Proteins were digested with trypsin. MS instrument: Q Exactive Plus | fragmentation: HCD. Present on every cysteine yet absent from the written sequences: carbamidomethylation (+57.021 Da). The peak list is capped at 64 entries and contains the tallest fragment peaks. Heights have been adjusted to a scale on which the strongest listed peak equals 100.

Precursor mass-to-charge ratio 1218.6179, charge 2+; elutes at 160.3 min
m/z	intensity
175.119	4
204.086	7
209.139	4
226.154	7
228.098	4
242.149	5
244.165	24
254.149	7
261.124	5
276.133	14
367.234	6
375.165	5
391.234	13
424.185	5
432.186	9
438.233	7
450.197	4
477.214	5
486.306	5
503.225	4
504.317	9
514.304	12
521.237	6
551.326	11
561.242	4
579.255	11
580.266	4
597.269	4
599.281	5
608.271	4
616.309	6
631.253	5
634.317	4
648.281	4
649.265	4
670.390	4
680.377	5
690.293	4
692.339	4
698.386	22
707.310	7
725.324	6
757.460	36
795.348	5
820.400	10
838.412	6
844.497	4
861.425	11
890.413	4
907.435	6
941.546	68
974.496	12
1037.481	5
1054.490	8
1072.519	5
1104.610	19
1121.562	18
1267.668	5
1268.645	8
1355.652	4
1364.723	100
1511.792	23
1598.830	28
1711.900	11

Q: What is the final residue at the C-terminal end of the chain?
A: K, lysine.

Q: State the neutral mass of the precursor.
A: 2435.221 Da = 2 × (m/z − 1.00728).

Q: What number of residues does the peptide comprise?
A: 22 residues long.

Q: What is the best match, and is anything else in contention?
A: GFSGTFQLSFPYYPSPGVLFPK
ID confidence: 99%

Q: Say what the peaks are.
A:
1364.72	y12+
941.55	y9+
757.46	y7+
1598.83	y14+
244.17	y2+
1511.79	y13+
1104.61	y10+
276.13	int FQ
391.23	y3+
514.30	int PGVLF
1711.90	y15+
579.26	b6-H2O+
820.40	b8-H2O+
504.32	y4+
432.19	b5-H2O+
1054.49	b10-H2O+
226.15	y2-H2O+
707.31	b7-H2O+
438.23	int PSPGV
254.15	int PGV
521.24	int PYYP
838.41	b8+
907.44	b9-H2O+
367.23	int PGVL
725.32	b7+
1267.67	y11+
424.19	int PYY
261.12	int PY
242.15	int QL
1072.52	b10+
486.31	y4-H2O+
450.20	b5+
597.27	b6+
844.50	y8+
608.27	int PYYPS

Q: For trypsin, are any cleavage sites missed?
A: Missed cleavages: none.

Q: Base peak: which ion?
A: The annotation at m/z 1364.723 is y12+, which stands for the last 12 residues (PYYPSPGVLFPK), charge 1+.

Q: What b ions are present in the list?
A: b5, b6, b7, b8 and b10.